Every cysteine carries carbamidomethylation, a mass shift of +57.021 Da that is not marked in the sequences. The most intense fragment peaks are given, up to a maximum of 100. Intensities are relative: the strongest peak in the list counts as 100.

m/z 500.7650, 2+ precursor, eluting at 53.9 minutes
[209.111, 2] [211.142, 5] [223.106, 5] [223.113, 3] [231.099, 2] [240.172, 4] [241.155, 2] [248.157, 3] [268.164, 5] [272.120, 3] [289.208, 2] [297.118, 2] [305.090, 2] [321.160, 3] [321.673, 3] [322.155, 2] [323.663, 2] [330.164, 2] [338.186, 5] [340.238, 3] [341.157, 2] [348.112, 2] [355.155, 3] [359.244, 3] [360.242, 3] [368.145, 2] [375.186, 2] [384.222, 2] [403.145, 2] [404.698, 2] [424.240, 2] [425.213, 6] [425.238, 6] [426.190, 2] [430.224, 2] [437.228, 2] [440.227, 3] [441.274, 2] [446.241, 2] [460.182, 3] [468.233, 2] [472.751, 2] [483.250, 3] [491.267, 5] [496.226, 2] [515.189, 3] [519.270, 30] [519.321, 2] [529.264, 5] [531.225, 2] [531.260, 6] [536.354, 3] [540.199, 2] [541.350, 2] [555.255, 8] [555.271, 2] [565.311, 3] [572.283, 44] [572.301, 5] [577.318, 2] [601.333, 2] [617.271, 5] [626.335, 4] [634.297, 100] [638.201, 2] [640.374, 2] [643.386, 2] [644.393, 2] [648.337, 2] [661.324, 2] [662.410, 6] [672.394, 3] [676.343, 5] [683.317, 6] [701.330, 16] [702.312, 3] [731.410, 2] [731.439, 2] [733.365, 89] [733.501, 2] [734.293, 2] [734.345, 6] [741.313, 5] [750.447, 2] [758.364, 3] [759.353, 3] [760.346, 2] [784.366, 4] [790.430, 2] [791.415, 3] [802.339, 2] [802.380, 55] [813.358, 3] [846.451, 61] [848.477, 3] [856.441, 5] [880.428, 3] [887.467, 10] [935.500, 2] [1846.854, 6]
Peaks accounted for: 634.297 = y5, 733.365 = y6, 846.451 = y7, 519.270 = y4, 425.238 = internal PLVD, 211.142 = internal PL, 617.271 = y5-NH3, 268.164 = b3, 240.172 = a3, 359.244 = y3
Top hit: GPLVDCALR
Estimated probability: 99%
Modified residues: only the fixed ones; Formula: C42H73N13O13S; Monoisotopic mass: 999.5172 Da; Intensity explained: 45%; Cleavages seen: 5 of 8; Protein: Protein arginine N-methyltransferase skb1 (skb1, P78963); Location: 336-344; Protein's organism: Schizosaccharomyces pombe

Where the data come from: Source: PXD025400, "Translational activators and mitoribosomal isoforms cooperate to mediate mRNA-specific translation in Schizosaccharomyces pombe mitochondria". The sample was taken from Schizosaccharomyces pombe 927. The sample: material: mitochondria; extract: anti-cMyc immunoprecipitate. The protease here was trypsin. Which instrument? timsTOF Pro.